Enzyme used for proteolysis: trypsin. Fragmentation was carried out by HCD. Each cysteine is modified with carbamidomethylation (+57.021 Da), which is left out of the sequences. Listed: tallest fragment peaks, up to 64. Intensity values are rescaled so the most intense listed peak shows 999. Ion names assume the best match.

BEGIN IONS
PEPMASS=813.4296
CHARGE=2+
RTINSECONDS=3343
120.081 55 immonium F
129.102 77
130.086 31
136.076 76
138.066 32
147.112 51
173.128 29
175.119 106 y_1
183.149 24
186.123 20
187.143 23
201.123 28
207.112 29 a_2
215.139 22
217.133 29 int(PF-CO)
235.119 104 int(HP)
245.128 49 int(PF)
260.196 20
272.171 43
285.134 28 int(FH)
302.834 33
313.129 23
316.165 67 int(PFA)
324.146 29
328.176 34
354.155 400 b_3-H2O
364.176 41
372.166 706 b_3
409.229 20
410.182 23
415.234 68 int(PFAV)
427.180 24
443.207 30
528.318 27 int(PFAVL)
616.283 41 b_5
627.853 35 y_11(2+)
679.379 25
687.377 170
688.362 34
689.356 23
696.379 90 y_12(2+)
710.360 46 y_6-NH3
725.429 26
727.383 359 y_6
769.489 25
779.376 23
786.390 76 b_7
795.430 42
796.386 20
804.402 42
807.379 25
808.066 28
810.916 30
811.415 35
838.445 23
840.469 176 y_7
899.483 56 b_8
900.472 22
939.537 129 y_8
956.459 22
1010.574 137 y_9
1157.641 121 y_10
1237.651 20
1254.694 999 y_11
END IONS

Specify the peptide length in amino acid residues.
It has 14 residues.

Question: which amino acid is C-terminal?
R, that is, arginine.

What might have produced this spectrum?
SFHPFAVLPAQQQR
Probability correct: 0.99